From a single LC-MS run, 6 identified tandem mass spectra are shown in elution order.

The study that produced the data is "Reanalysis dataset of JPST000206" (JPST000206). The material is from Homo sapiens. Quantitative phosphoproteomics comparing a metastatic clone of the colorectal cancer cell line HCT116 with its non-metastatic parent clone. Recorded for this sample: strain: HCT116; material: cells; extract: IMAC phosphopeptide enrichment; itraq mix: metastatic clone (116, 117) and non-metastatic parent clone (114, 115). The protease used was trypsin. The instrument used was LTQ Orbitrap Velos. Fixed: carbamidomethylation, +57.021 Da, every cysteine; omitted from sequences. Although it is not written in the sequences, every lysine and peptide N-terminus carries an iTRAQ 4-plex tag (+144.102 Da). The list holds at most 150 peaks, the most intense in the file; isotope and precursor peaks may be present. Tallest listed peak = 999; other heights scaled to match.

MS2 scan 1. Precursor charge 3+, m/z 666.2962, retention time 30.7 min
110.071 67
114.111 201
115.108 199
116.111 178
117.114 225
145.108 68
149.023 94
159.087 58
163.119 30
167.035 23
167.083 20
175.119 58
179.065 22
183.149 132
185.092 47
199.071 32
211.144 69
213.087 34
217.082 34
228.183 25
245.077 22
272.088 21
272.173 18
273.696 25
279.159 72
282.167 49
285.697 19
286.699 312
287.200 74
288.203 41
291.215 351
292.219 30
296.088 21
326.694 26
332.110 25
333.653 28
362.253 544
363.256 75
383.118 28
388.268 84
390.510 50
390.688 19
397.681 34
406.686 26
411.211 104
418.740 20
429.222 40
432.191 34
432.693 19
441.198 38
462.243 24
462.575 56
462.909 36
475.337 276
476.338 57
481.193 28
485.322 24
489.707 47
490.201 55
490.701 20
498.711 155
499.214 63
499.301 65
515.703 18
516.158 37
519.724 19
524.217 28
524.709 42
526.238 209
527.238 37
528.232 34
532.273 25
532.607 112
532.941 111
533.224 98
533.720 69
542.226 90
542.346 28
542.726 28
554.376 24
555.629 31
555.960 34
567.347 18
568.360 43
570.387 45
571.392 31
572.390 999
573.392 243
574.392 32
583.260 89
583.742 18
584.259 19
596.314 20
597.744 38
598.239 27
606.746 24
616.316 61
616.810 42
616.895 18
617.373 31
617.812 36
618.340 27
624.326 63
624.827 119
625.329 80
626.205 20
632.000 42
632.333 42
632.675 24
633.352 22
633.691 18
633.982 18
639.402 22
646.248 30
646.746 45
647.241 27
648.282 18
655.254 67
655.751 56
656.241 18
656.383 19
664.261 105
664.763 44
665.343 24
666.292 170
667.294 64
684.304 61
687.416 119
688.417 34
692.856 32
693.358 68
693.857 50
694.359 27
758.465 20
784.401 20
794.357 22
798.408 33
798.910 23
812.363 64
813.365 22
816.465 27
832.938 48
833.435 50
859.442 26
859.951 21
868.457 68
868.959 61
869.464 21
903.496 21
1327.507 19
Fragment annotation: {"110.071": "Imm-H", "114.111": "reporter", "115.108": "reporter", "116.111": "reporter", "117.114": "reporter", "145.108": "whole tag", "183.149": "internal-PL-CO", "185.092": "internal-DP-CO", "199.071": "internal-SE-H2O", "211.144": "internal-PL", "213.087": "internal-DP", "217.082": "internal-SE", "245.077": "internal-ED", "282.167": "b1", "286.699": "y4²⁺", "287.200": "y4²⁺ iso1", "291.215": "y1", "292.219": "y1 iso1", "332.110": "internal-DSE", "333.653": "b5-H2O²⁺", "362.253": "y2", "363.256": "y2 iso1", "397.681": "b6-H2O²⁺", "406.686": "b6²⁺", "411.211": "b2", "441.198": "b7-H3PO4²⁺", "475.337": "y3", "476.338": "y3 iso1", "498.711": "b8-H3PO4²⁺", "499.214": "b8-H3PO4²⁺ iso1", "526.238": "b3", "527.238": "b3 iso1", "542.226": "b9-H3PO4²⁺", "542.726": "b9-H3PO4²⁺ iso1", "554.376": "y4-H2O", "572.390": "y4", "573.392": "y4 iso1", "574.392": "y4 iso2", "583.260": "b4", "584.259": "b4 iso1", "606.746": "b10-H3PO4²⁺", "648.282": "y10-H2O²⁺", "664.261": "b11-H3PO4²⁺", "664.763": "b11-H3PO4²⁺ iso1", "666.292": "prec³⁺", "684.304": "b5", "687.416": "y5", "688.417": "y5 iso1", "794.357": "b6-H2O", "812.363": "b6", "813.365": "b6 iso1", "816.465": "y6", "903.496": "y7", "1327.507": "b11-H3PO4"}
Leading candidate: HEDGTQS[Phospho]DSEDPLAK - 95%
Elemental formula: C73[13C]6H126N21[15N]2O35P
Calculated mass: 1995.8666 Da
Backbone bonds with an ion: 13 of 14
Protein's organism: Homo sapiens

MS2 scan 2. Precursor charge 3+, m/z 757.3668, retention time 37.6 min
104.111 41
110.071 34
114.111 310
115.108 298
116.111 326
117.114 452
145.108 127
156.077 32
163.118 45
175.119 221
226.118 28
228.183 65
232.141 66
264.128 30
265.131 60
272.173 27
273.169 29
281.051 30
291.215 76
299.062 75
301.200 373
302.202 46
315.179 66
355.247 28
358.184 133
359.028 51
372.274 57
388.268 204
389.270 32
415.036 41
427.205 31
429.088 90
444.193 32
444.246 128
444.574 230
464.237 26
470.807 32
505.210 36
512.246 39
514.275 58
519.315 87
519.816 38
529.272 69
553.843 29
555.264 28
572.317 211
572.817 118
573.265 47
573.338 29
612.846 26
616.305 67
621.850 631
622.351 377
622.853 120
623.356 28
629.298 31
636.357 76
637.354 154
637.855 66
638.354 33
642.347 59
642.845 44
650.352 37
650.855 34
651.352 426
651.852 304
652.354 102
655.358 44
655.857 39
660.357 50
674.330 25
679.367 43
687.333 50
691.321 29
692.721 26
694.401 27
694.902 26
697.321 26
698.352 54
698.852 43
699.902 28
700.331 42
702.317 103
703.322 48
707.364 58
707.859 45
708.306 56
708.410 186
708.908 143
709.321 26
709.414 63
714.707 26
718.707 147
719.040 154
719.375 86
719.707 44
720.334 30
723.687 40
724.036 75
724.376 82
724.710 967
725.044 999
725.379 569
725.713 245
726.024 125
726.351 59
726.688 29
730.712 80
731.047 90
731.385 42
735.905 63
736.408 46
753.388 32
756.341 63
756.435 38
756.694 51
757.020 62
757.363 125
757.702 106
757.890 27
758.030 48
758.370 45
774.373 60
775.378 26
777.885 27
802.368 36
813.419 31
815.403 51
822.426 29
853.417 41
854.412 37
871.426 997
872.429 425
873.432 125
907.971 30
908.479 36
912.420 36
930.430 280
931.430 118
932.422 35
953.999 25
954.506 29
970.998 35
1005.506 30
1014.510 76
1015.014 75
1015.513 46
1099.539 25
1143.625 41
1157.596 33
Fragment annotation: {"114.111": "reporter", "115.108": "reporter", "116.111": "reporter", "117.114": "reporter", "145.108": "whole tag", "175.119": "y1", "226.118": "internal-PQ", "232.141": "b1", "358.184": "b3-H3PO4", "372.274": "internal-VK", "512.246": "y4-NH3", "529.272": "y4", "572.317": "y9²⁺", "572.817": "y9²⁺ iso1", "612.846": "y10-H2O²⁺", "616.305": "y5", "621.850": "y10²⁺", "622.351": "y10²⁺ iso1", "622.853": "y10²⁺ iso2", "623.356": "y10²⁺ iso3", "651.352": "b10-H3PO4²⁺", "651.852": "b10-H3PO4²⁺ iso1", "652.354": "b10-H3PO4²⁺ iso2", "679.367": "y11²⁺", "700.331": "b10²⁺", "702.317": "b6-H3PO4", "703.322": "b6-H3PO4 iso1", "724.710": "prec-H3PO4³⁺", "725.044": "prec-H3PO4³⁺ iso1", "725.379": "prec-H3PO4³⁺ iso2", "725.713": "prec-H3PO4³⁺ iso3", "735.905": "y12²⁺", "736.408": "y12²⁺ iso1", "757.363": "prec³⁺", "757.702": "prec³⁺ iso1", "758.030": "prec³⁺ iso2", "758.370": "prec³⁺ iso3", "774.373": "y7", "775.378": "y7 iso1", "815.403": "b7-H3PO4", "822.426": "b14-H3PO4²⁺", "853.417": "y8-H2O", "854.412": "y8-H2O iso1", "871.426": "y8", "872.429": "y8 iso1", "873.432": "y8 iso2", "907.971": "y15²⁺", "908.479": "y15²⁺ iso1", "930.430": "b8-H3PO4", "931.430": "b8-H3PO4 iso1", "932.422": "b8-H3PO4 iso2", "970.998": "y17-H3PO4²⁺", "1143.625": "y9"}
Leading candidate: SGS[Phospho]SQELDVKPSASPQER - 85% or SGSS[Phospho]QELDVKPSASPQER - 10%
These differ only in where the modification sits.
Elemental formula: C85[13C]6H153N26[15N]2O37P
Calculated mass: 2269.0831 Da
Backbone bonds with an ion: 11 of 17
Protein's organism: Homo sapiens

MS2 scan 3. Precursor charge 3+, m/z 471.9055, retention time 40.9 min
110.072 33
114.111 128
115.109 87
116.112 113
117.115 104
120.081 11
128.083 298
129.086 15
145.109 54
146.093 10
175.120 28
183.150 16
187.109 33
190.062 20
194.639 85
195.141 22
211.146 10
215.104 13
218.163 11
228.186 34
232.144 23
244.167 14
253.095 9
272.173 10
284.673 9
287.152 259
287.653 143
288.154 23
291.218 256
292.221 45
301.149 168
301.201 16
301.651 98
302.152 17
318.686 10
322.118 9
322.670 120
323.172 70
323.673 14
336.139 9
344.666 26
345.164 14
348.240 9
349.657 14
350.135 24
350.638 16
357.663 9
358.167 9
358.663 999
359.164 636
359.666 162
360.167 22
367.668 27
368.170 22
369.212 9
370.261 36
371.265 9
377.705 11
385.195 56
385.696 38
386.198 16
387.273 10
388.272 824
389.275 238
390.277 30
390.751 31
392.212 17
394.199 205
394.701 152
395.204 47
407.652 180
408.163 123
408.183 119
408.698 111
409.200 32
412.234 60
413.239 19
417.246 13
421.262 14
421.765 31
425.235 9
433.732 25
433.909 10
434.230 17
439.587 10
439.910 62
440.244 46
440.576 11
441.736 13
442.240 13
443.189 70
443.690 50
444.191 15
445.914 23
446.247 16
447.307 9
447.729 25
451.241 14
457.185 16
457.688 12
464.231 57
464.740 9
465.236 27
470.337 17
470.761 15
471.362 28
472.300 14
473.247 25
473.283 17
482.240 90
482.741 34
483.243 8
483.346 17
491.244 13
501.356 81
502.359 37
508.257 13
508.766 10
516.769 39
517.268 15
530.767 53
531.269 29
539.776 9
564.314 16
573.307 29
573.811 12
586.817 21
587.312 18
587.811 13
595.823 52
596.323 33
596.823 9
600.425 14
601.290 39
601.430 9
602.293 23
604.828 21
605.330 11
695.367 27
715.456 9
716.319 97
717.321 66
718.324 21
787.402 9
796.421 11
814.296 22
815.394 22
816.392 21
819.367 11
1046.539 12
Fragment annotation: {"110.072": "Imm-H", "114.111": "reporter", "115.109": "reporter", "116.112": "reporter", "117.115": "reporter", "145.109": "whole tag", "183.150": "internal-LP-CO", "187.109": "internal-DV-CO", "194.639": "y2²⁺", "195.141": "y2²⁺ iso1", "211.146": "internal-LP", "215.104": "internal-DV", "232.144": "b1", "253.095": "internal-HD", "291.218": "y1", "292.221": "y1 iso1", "301.149": "b4-H3PO4²⁺", "301.651": "b4-H3PO4²⁺ iso1", "302.152": "b4-H3PO4²⁺ iso2", "350.135": "b4²⁺", "350.638": "b4²⁺ iso1", "358.663": "b5-H3PO4²⁺", "359.164": "b5-H3PO4²⁺ iso1", "359.666": "b5-H3PO4²⁺ iso2", "360.167": "b5-H3PO4²⁺ iso3", "370.261": "y2-H2O", "371.265": "y2-H2O iso1", "388.272": "y2", "389.275": "y2 iso1", "390.277": "y2 iso2", "407.652": "b5²⁺", "457.185": "b6²⁺", "457.688": "b6²⁺ iso1", "464.231": "b3-H3PO4", "464.740": "b7-H3PO4²⁺", "465.236": "b3-H3PO4 iso1", "483.346": "y3-H2O", "501.356": "y3", "502.359": "y3 iso1", "600.425": "y4", "601.290": "b4-H3PO4", "601.430": "y4 iso1", "602.293": "b4-H3PO4 iso1", "715.456": "y5", "716.319": "b5-H3PO4", "717.321": "b5-H3PO4 iso1", "718.324": "b5-H3PO4 iso2", "814.296": "b5", "815.394": "b6-H3PO4", "816.392": "b6-H3PO4 iso1"}
Leading candidate: SYS[Phospho]HDVLPK - 95% or S[Phospho]YSHDVLPK - 5%
These differ only in where the modification sits.
Elemental formula: C55[13C]6H97N14[15N]2O20P
Calculated mass: 1412.6945 Da
Backbone bonds with an ion: 6 of 8
Protein's organism: Homo sapiens

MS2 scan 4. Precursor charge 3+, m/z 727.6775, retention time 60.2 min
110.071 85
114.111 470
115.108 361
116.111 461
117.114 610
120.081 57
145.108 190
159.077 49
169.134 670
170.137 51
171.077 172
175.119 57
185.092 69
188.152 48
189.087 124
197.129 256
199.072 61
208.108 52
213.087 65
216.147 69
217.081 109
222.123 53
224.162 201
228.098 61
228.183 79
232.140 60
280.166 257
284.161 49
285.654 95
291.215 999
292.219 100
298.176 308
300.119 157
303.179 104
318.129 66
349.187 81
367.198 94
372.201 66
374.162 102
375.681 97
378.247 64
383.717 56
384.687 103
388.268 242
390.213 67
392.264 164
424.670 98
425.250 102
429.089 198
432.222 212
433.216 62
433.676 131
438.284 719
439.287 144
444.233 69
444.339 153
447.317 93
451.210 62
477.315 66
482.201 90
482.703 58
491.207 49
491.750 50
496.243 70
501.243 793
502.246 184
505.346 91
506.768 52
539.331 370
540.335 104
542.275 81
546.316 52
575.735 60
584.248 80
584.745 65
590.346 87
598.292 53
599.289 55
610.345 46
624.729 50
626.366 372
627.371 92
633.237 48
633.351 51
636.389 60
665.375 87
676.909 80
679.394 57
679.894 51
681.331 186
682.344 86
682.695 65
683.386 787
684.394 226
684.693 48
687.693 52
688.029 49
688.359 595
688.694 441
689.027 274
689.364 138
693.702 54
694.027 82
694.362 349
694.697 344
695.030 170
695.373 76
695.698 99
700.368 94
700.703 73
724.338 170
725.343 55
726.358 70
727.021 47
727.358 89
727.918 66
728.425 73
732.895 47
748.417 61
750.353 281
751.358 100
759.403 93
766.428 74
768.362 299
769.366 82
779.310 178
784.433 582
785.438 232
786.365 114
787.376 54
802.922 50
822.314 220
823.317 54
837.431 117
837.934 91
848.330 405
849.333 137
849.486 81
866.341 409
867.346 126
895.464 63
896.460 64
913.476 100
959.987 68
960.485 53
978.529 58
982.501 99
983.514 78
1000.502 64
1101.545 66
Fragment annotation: {"114.111": "reporter", "115.108": "reporter", "116.111": "reporter", "117.114": "reporter", "120.081": "Imm-F", "145.108": "whole tag", "159.077": "internal-TG", "169.134": "internal-PV-CO", "170.137": "internal-PV-CO iso1", "171.077": "internal-TS-H2O", "185.092": "internal-SP", "189.087": "internal-TS", "197.129": "internal-PV", "199.072": "internal-SE-H2O", "217.081": "internal-SE", "232.140": "b1", "280.166": "internal-PVT-H2O", "284.161": "internal-SPV", "291.215": "y1", "292.219": "y1 iso1", "298.176": "internal-PVT", "300.119": "internal-TSE-H2O", "303.179": "b2", "318.129": "internal-TSE", "383.717": "y6-H2O²⁺", "432.222": "b3", "438.284": "y2", "439.287": "y2 iso1", "491.750": "y8-H2O²⁺", "501.243": "b4-H3PO4", "502.246": "b4-H3PO4 iso1", "539.331": "y3", "540.335": "y3 iso1", "542.275": "y9-H2O²⁺", "598.292": "b5-H3PO4", "626.366": "y4", "627.371": "y4 iso1", "665.375": "y5-H2O", "683.386": "y5", "684.394": "y5 iso1", "766.428": "y6-H2O", "779.310": "b6-H2O", "784.433": "y6", "785.438": "y6 iso1", "866.341": "b7-H2O", "867.346": "b7-H2O iso1", "895.464": "y7-H2O", "896.460": "y7-H2O iso1", "913.476": "y7", "982.501": "b9-H3PO4", "983.514": "b9-H3PO4 iso1", "1000.502": "y8"}
Leading candidate: SAES[Phospho]PTSPVTSETGSTFK - 98%
Elemental formula: C84[13C]6H146N21[15N]2O37P
Calculated mass: 2180.0130 Da
Backbone bonds with an ion: 11 of 17
Protein's organism: Homo sapiens

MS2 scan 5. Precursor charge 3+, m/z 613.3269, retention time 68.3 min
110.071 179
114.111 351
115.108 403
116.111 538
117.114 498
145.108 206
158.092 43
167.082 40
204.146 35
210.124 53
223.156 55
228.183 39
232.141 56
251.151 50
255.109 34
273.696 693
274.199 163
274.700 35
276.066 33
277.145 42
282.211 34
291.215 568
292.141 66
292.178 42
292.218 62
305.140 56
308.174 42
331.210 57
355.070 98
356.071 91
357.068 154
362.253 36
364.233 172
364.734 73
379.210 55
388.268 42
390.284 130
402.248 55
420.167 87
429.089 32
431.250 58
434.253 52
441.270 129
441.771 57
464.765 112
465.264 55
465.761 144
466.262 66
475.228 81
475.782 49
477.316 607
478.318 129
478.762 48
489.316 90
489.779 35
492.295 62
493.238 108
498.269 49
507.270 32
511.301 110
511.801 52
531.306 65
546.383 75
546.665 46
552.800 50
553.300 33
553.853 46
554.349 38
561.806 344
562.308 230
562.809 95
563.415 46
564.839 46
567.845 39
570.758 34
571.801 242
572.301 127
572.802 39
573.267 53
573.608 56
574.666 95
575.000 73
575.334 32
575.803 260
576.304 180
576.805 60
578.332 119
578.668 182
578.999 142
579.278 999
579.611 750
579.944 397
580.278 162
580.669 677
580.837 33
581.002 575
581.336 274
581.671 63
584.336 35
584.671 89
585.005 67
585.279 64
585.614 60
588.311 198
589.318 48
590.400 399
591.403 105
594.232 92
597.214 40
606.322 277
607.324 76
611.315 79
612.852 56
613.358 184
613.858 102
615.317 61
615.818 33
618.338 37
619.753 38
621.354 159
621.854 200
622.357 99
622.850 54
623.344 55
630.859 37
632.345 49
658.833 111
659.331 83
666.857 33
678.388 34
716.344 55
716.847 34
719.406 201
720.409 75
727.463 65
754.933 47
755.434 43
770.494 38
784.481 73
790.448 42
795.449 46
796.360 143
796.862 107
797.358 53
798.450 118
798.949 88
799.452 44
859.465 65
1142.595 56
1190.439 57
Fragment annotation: {"110.071": "Imm-H", "114.111": "reporter", "115.108": "reporter", "116.111": "reporter", "117.114": "reporter", "145.108": "whole tag", "204.146": "a1", "232.141": "b1", "291.215": "y1", "292.141": "internal-PGH", "292.218": "y1 iso1", "308.174": "internal-GHI", "364.233": "y5²⁺", "364.734": "y5²⁺ iso1", "390.284": "y2", "441.270": "y7²⁺", "441.771": "y7²⁺ iso1", "475.228": "b4-H2O", "475.782": "y8-H3PO4²⁺", "477.316": "y3", "478.318": "y3 iso1", "493.238": "b4", "507.270": "y13³⁺", "511.301": "y9-H3PO4²⁺", "511.801": "y9-H3PO4²⁺ iso1", "567.845": "y10-H3PO4²⁺", "575.803": "b11-H3PO4²⁺", "576.304": "b11-H3PO4²⁺ iso1", "576.805": "b11-H3PO4²⁺ iso2", "578.332": "a5", "580.669": "prec-H3PO4³⁺", "581.002": "prec-H3PO4³⁺ iso1", "581.336": "prec-H3PO4³⁺ iso2", "581.671": "prec-H3PO4³⁺ iso3", "588.311": "b5-H2O", "589.318": "b5-H2O iso1", "590.400": "y4", "591.403": "y4 iso1", "606.322": "b5", "607.324": "b5 iso1", "632.345": "b12-H3PO4²⁺", "719.406": "b6", "720.409": "b6 iso1", "727.463": "y5", "754.933": "y14-H3PO4²⁺", "755.434": "y14-H3PO4²⁺ iso1", "784.481": "y6", "790.448": "b7", "859.465": "b8-H3PO4"}
Leading candidate: SSSSLLAS[Phospho]PGHISVK - 99%
Elemental formula: C71[13C]6H133N20[15N]2O27P
Calculated mass: 1836.9590 Da
Backbone bonds with an ion: 13 of 14
Protein's organism: Homo sapiens

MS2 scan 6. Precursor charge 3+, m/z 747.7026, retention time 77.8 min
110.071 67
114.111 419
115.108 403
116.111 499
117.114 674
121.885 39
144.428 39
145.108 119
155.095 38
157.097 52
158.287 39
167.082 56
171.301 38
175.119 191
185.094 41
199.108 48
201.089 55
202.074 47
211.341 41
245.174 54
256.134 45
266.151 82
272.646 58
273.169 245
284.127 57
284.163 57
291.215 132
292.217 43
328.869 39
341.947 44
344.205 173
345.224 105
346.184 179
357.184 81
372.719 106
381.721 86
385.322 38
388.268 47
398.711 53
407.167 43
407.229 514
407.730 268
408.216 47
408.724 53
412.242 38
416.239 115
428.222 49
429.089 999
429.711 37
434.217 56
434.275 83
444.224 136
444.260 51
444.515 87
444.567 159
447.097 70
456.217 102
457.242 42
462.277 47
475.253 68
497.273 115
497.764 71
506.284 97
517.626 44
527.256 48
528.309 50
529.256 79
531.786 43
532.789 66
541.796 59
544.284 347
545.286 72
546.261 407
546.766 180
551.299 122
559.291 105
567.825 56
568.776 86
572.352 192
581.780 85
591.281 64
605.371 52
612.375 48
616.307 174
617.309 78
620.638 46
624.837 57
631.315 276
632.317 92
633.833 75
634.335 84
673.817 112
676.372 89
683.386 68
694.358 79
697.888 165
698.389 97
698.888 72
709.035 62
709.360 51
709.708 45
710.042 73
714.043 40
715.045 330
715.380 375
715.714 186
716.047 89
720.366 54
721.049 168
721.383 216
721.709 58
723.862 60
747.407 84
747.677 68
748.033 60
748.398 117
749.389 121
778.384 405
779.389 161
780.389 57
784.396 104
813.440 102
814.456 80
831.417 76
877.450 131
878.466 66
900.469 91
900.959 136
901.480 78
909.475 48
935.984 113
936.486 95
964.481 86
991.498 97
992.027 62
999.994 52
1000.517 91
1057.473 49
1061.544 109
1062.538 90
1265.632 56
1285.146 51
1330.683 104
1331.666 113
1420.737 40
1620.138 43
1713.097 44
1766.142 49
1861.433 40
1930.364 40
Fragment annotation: {"114.111": "reporter", "115.108": "reporter", "116.111": "reporter", "117.114": "reporter", "145.108": "whole tag", "157.097": "internal-PS-CO", "167.082": "internal-PS-H2O", "175.119": "y1", "185.094": "internal-PS", "199.108": "internal-PT", "245.174": "a1", "256.134": "internal-APS", "266.151": "internal-PSV-H2O", "272.646": "y5²⁺", "273.169": "b1", "284.163": "internal-PSV", "344.205": "b2", "346.184": "y3", "372.719": "b5²⁺", "407.229": "b6-H3PO4²⁺", "407.730": "b6-H3PO4²⁺ iso1", "456.217": "b6²⁺", "506.284": "b8-H3PO4²⁺", "527.256": "y5-NH3", "541.796": "b9-H3PO4²⁺", "544.284": "y5", "545.286": "y5 iso1", "546.261": "b8-H2O²⁺", "546.766": "b8-H2O²⁺ iso1", "581.780": "b9-H2O²⁺", "631.315": "y6", "632.317": "y6 iso1", "673.817": "b11-H2O²⁺", "715.045": "prec-H3PO4³⁺", "715.380": "prec-H3PO4³⁺ iso1", "715.714": "prec-H3PO4³⁺ iso2", "716.047": "prec-H3PO4³⁺ iso3", "778.384": "y7", "779.389": "y7 iso1", "780.389": "y7 iso2", "877.450": "y8", "878.466": "y8 iso1", "900.469": "y17-H3PO4²⁺", "900.959": "y17-H3PO4²⁺ iso1", "935.984": "y18-H3PO4²⁺", "936.486": "y18-H3PO4²⁺ iso1", "964.481": "y9", "1061.544": "y10", "1062.538": "y10 iso1", "1330.683": "y13", "1331.666": "y13 iso1"}
Leading candidate: QAPFRS[Phospho]PTAPSVFSPTGNR - 98%
Elemental formula: C93[13C]3H150N28[15N]O31P
Calculated mass: 2240.0861 Da
Backbone bonds with an ion: 12 of 18
Protein's organism: Homo sapiens